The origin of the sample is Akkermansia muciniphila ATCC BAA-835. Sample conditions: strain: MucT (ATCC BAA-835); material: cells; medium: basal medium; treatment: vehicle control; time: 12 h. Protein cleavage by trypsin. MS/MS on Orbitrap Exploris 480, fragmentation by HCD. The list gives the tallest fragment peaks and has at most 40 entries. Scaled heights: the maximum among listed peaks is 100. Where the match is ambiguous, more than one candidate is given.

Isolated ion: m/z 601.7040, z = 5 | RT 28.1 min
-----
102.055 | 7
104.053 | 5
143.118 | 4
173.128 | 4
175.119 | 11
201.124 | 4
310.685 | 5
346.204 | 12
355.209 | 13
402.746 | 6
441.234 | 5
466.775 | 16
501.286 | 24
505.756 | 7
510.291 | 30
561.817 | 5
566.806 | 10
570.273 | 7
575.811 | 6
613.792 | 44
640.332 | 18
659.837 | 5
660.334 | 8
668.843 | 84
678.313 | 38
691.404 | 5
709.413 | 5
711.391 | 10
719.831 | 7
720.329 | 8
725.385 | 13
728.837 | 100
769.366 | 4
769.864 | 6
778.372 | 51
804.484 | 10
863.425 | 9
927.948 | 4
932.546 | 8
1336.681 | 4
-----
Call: RLVHNALQSMEGIVTESEEGDSRYKR
Certainty: 99%
Other contenders: nothing close
Theoretical neutral mass: 3003.4832 Da
Mass error: +0.1 ppm
Protein's organism: Akkermansia muciniphila
Assigned peaks:
| m/z | ion |
|---|---|
| 102.06 | imm. E |
| 104.05 | imm. M |
| 173.13 | internal VT-CO |
| 175.12 | y1+ |
| 201.12 | internal VT |
| 310.69 | b5++ |
| 346.20 | b6++ |
| 355.21 | y5++ |
| 402.75 | b7++ |
| 441.23 | y7++ |
| 466.78 | b8++ |
| 501.29 | b9-H2O++ |
| 505.76 | y8++ |
| 510.29 | b9++ |
| 566.81 | b10-H2O++ |
| 570.27 | y9++ |
| 575.81 | b10++ |
| 613.79 | y10++ |
| 640.33 | b11++ |
| 659.84 | b12-H2O++ |
| 660.33 | b12-NH3++ |
| 668.84 | b12++ |
| 678.31 | y11++ |
| 691.40 | b6+ |
| 709.41 | y5+ |
| 719.83 | y12-H2O++ |
| 720.33 | y12-NH3++ |
| 725.39 | b13++ |
| 728.84 | y12++ |
| 769.37 | y13-H2O++ |
| 769.86 | y13-NH3++ |
| 778.37 | y13++ |
| 804.48 | b7+ |
| 863.43 | y15++ |
| 927.95 | y16++ |
| 932.55 | b8+ |
| 1336.68 | b12+ |